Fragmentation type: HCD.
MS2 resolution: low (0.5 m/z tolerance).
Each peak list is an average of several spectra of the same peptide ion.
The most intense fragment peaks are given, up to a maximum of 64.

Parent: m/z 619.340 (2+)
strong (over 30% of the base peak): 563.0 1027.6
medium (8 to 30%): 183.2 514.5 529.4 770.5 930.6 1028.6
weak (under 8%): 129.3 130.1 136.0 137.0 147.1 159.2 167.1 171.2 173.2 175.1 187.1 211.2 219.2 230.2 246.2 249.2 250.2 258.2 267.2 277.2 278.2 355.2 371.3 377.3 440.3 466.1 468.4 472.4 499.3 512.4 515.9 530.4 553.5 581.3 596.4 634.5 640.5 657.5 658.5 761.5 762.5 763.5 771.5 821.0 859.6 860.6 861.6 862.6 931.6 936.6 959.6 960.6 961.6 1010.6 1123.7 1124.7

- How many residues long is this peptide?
  A total of 11 residues.

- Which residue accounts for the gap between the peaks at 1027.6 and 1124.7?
  It works out to 97.1, which fits proline (P) (residue mass 97.1).

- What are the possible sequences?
  LPPC[+57.0215]LQGPTVR
Conf.: confident, 99%
Not ruled out: none found

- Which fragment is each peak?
  - y10^2, 563.0
- y9, 1027.6
- y9+i, 1028.6
- y9^2, 514.5
- a2, 183.2
- y5, 529.4
- y7, 770.5
- y8, 930.6
- b2, 211.2
- y6, 657.5
- y1, 175.1
- y10, 1124.7
- y8+i, 931.6
- y7+i, 771.5
- y4, 472.4
- y6+i, 658.5
- y5+i, 530.4

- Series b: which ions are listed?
  b2.

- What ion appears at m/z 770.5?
  You are looking at y7 at m/z 770.5, which corresponds to the last 7 residues (LQGPTVR), charge 1+.

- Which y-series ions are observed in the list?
  y1, y4, y5, y6, y7, y8, y9 and y10.